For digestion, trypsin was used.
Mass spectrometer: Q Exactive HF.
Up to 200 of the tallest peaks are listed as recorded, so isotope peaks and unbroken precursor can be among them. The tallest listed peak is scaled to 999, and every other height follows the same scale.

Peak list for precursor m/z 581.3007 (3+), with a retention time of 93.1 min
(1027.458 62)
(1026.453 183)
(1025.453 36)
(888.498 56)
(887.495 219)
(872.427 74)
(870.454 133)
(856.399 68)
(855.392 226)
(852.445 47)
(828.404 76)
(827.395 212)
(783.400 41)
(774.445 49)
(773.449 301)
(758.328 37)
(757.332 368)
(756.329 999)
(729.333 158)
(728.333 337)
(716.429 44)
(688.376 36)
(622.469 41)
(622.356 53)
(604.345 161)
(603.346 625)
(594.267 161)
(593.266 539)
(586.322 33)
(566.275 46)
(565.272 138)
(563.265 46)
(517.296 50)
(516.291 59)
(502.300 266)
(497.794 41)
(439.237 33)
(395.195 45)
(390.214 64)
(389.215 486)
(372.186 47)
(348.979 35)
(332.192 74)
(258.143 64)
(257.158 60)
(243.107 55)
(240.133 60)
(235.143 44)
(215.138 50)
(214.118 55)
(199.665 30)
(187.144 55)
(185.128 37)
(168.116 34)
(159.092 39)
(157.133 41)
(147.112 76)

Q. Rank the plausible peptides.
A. DRSSFYVNGLTLGGQK (high)

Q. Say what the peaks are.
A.
y1: 147.112
y3: 332.192
y4: 389.215
y5: 502.300
y6: 603.346
y7: 716.429
y8: 773.449
y9: 887.495
b5: 593.266
b6: 756.329
b7: 855.392
b9: 1026.453
y2-H2O: 257.158
y2-NH3: 258.143
y4-NH3: 372.186
y6-NH3: 586.322
y9-NH3: 870.454
a5: 565.272
a6: 728.333
internal LT-CO: 187.144
internal VN: 214.118
internal LT: 215.138
internal GGQ: 243.107
y4 iso1: 390.214
a5 iso1: 566.275
b5 iso1: 594.267
y6 iso1: 604.345
a6 iso1: 729.333
b6 iso1: 757.332
b6 iso2: 758.328
y8 iso1: 774.445
b7 iso1: 856.399
y9 iso1: 888.498
b9 iso1: 1027.458

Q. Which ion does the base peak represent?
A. m/z 756.329 = b6; the first 6 residues (DRSSFY), charge 1+.